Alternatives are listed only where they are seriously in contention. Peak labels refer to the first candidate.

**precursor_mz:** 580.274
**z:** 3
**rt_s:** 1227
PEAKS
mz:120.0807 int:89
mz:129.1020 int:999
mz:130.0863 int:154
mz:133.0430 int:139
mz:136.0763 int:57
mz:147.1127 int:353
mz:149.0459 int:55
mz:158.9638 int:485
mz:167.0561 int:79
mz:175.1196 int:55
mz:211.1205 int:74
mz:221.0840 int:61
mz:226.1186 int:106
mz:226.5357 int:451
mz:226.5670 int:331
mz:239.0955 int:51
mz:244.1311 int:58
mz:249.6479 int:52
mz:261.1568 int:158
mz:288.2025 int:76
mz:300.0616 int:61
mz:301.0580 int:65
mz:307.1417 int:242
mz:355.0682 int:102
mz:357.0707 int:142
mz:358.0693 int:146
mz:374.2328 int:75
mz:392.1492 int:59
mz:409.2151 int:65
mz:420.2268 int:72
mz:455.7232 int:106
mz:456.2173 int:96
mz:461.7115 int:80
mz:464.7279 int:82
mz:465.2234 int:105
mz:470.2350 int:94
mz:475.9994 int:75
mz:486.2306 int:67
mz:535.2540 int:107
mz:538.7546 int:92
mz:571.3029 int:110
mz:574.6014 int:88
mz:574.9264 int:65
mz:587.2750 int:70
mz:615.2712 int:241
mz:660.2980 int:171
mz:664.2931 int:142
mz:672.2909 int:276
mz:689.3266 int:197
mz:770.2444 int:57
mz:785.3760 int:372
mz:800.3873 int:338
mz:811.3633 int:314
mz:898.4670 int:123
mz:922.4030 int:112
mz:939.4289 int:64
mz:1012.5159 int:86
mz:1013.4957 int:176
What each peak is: y1 +K (147.1127); y2 +C(cam) (307.1417); y3 +L (420.2268); y4 +D (535.2540); y5 +E (664.2931); y6 +F (811.3633); y7 +Q (939.4289); b4 (486.2306); b5 +E (615.2712); b6 +G (672.2909); b7 +K (800.3873); b8(2+) +Q (464.7279); b11(2+) +FED (660.2980); y1-H2O (129.1020); y1-NH3 (130.0863); y7-NH3 (922.4030); b2-NH3 (211.1205); b8-H2O(2+) (455.7232); b8-NH3(2+) (456.2173); a5 (587.2750); p-NH3(3+) (574.6014); immonium F (120.0807); immonium C(cam) (133.0430)
Peptide matches:
1. AREEEGKQFEDLC(cam)K, very high, 99%
Mods: carbamidomethylation on C13 | Bonds covered: 10 of 13 | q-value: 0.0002 | Protein match: Histidine kinase/HSP90-like ATPase domain-containing protein (FOMPIDRAFT_1109676, S8EQ62) | Position in protein: 533-546 | Observed mass: 1737.800 Da | Residues whose order the peaks leave open: A1-E4

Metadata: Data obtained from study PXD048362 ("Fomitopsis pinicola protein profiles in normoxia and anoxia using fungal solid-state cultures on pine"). Derived from Fomitopsis pinicola. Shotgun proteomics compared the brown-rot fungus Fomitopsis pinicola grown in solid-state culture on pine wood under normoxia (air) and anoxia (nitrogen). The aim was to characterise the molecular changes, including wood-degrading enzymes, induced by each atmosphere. The digest was prepared with trypsin. Note that the instrument was Orbitrap Exploris 480.